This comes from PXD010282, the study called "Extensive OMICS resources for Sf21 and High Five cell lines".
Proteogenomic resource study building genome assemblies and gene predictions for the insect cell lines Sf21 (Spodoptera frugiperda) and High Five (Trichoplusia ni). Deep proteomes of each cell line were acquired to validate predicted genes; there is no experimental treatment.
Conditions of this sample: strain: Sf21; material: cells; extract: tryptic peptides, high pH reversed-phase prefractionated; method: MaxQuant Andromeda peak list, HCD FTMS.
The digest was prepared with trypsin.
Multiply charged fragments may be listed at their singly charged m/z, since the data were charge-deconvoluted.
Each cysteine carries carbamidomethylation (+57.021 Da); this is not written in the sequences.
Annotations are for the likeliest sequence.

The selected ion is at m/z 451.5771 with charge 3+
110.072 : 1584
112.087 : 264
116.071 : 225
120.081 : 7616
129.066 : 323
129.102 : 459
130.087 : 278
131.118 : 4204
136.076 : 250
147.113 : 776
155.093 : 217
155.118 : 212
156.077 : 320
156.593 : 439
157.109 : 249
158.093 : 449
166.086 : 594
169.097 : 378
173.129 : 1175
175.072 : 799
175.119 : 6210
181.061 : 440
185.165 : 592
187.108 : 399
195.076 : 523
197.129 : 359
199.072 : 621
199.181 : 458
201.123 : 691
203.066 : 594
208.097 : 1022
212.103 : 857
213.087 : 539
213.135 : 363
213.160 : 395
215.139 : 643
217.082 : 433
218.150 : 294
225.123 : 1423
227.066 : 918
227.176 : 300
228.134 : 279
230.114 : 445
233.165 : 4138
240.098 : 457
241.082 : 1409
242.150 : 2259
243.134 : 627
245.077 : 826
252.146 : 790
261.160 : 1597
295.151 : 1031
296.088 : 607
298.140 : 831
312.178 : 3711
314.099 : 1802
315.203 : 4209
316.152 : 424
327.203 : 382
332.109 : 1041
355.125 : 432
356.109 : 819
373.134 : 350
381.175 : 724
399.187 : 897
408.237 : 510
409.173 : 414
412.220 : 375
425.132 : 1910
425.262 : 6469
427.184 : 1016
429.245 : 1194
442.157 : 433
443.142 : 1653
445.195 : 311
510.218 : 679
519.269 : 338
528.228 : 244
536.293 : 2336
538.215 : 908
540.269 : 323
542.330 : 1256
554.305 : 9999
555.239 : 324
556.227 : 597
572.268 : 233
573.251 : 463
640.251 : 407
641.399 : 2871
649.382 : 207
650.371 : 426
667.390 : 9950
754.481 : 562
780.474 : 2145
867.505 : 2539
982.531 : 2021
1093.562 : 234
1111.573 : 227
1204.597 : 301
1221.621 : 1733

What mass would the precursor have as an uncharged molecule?
Taking the proton mass 1.00728 off the m/z and then multiplying by 3 gives 1351.709 Da.

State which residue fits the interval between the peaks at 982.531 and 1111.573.
Spacing 129.042 -> glutamate (E), residue mass 129.043.

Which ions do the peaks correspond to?
  110.072 imm(H)
  112.087 imm(R-NH3)
  156.593 y2^2
  157.109 y1-H2O
  158.093 y1-NH3
  173.129 int SL-CO
  175.072 int DS-CO
  175.119 y1
  199.181 int LL-CO
  201.123 int SL
  203.066 int DS
  213.135 y3^2
  215.139 int LE-CO
  217.082 int ED-CO
  225.123 b2-NH3
  227.066 int ED-H2O
  227.176 int LL
  242.150 b2
  243.134 int LE
  245.077 int ED
  295.151 y2-NH3
  298.140 int DSL-H2O
  312.178 y2
  314.099 int EDS-H2O
  316.152 int DSL
  332.109 int EDS
  355.125 int QED-H2O
  373.134 int QED
  408.237 y3-NH3
  425.262 y3
  445.195 int EDSL
  536.293 y4-H2O
  554.305 y4
  555.239 b5-H2O
  556.227 b5-NH3
  573.251 b5
  649.382 y5-H2O
  667.390 y5
  780.474 y6
  867.505 y7
  982.531 y8
  1093.562 y9-H2O
  1111.573 y9
  1221.621 y10-H2O

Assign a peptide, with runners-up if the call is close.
{"LQEDSLLELHR": "99%"}

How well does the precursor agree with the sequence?
The mass error is -0.1 ppm, as the calculated m/z is 451.5771.

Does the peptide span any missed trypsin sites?
Missed sites: 0.

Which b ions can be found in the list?
b2 and b5.

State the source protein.
U5 small nuclear ribonucleoprotein 200 kDa helicase (LOC118278594, A0A9R0F426, Spodoptera frugiperda), residues 948 to 958 (shared; other genes: 2).